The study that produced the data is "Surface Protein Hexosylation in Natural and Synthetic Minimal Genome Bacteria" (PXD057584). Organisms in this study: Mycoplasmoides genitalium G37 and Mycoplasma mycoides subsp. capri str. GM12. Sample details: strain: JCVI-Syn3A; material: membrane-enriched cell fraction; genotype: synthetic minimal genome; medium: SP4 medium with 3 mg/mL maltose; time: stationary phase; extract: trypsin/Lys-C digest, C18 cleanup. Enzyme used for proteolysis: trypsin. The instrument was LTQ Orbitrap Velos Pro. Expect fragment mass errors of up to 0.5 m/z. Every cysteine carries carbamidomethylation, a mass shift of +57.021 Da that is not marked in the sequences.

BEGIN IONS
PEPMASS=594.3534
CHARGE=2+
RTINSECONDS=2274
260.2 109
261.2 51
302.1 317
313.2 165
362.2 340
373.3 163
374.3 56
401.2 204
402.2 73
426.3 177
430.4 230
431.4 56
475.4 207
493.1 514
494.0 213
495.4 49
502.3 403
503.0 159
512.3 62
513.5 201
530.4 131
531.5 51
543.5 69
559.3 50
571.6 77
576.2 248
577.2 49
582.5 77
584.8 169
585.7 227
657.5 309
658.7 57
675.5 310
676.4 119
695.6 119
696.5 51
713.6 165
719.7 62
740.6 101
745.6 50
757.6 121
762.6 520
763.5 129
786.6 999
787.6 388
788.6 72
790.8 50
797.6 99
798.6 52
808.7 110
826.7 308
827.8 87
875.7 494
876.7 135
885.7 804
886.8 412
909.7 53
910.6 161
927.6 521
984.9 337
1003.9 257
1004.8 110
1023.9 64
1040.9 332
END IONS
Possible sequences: {"AIQISSILTNK": "99%"}
Modifications: none; Chemical formula: C52H94N14O17; Calculated monoisotopic mass: 1186.6921 Da; Precursor error: +0.1 ppm; Matched intensity: 44%; Backbone bonds with an ion: 7 of 10; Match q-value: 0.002; Protein match: 2,3-bisphosphoglycerate-independent phosphoglycerate mutase (gpmI, Q6MSF0); Residues: 265-275; Measured neutral mass: 1186.692 Da
Identified fragments:
m/z 362.2: y3
m/z 475.4: y4
m/z 675.5: y6
m/z 762.6: y7
m/z 875.7: y8
m/z 1003.9: y9
m/z 502.3: y9(2+)
m/z 313.2: b3
m/z 426.3: b4
m/z 513.5: b5
m/z 713.6: b7
m/z 826.7: b8
m/z 927.6: b9
m/z 571.6: y5-NH3
m/z 745.6: y7-NH3
m/z 495.4: b5-H2O
m/z 582.5: b6-H2O
m/z 695.6: b7-H2O
m/z 808.7: b8-H2O
m/z 909.7: b9-H2O
m/z 910.6: b9-NH3
m/z 1023.9: b10-H2O
m/z 585.7: precursor-H2O(2+)
m/z 676.4: y6+i
m/z 763.5: y7+i
m/z 827.8: b8+i
m/z 876.7: y8+i
m/z 1004.8: y9+i